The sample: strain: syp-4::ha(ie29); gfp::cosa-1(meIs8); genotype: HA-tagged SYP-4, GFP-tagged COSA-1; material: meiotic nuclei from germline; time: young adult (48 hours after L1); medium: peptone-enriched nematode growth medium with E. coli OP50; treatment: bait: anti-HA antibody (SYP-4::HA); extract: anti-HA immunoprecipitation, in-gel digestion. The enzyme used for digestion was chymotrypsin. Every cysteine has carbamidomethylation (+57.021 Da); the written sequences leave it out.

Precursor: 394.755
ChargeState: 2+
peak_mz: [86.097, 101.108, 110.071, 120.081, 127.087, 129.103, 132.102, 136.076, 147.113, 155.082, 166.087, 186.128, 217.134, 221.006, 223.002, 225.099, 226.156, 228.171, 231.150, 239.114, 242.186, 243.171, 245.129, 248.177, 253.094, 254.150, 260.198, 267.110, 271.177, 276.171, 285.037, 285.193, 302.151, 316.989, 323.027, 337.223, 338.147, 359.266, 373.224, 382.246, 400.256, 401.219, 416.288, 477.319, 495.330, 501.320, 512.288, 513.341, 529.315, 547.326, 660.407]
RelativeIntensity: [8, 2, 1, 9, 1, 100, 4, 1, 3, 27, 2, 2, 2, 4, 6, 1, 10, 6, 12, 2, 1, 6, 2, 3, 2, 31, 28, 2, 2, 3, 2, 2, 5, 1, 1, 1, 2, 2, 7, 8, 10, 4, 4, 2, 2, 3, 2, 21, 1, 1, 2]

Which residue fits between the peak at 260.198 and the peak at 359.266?
Observed difference: 99.068. Matching residue: valine (V). Residue mass: 99.068.

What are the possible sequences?
KFPGVKL - 99%

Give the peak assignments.
imm L/I 86.097, a1 101.108, imm F 120.081, y1 132.102, y2-H2O 242.186, y2-NH3 243.171, a2 248.177, internal PGV 254.150, y2 260.198, b2 276.171, internal GVK 285.193, internal FPG 302.151, y3 359.266, b3 373.224, internal PGVK 382.246, internal FPGV 401.219, y4 416.288, a5 501.320, b5-NH3 512.288, y5 513.341, b5 529.315, y6 660.407

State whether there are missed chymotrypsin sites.
Missed cleavages: none.

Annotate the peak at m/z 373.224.
The signal at m/z 373.224 is annotated b3: the first 3 residues (KFP), charge 1+.

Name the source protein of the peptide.
Enoyl-[acyl-carrier-protein] reductase, mitochondrial (W09H1.5, O45903), residues 223 to 229.

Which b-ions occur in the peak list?
b2, b3 and b5.